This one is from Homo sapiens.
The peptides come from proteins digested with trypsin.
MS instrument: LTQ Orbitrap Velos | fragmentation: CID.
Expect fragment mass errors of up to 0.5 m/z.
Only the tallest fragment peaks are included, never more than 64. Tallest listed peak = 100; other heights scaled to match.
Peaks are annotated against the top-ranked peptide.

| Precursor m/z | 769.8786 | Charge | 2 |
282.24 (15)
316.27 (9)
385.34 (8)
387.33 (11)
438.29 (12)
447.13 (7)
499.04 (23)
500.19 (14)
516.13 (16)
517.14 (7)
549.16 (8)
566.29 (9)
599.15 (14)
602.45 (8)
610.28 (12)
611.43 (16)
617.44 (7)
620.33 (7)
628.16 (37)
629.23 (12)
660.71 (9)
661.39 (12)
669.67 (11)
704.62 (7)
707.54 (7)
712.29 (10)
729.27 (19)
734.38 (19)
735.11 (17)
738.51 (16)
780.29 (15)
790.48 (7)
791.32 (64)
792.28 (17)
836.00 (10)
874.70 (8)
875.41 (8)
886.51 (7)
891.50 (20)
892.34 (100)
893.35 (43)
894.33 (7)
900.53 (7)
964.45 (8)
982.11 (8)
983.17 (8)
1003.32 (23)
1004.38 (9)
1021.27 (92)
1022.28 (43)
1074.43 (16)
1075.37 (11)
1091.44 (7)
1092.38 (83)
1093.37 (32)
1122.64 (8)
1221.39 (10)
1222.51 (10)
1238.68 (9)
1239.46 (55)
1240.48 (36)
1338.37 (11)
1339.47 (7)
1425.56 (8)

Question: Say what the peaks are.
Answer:
y4: 499.04
y5: 628.16
y6: 791.32
y7: 892.34
y8: 1021.27
y9: 1092.38
y10: 1239.46
y10^2+: 620.33
y11^2+: 669.67
y12: 1425.56
b4: 447.13
y5-H2O: 610.28
y8-H2O: 1003.32
y9-H2O: 1074.43
y10-H2O: 1221.39
y11-H2O^2+: 660.71
b3-H2O: 282.24
y6 isotope: 792.28
y7 isotope: 893.35
y8 isotope: 1022.28
y9 isotope: 1093.37
y10 isotope: 1240.48

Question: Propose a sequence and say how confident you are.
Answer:
1. LSVFAETYENETK[Label:13C(6)15N(2)]: near certain, 99%

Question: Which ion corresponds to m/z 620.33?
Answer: The identity of the m/z 620.33 peak is y10^2+: the last 10 residues (FAETYENETK), charge 2+.

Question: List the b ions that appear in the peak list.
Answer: b4.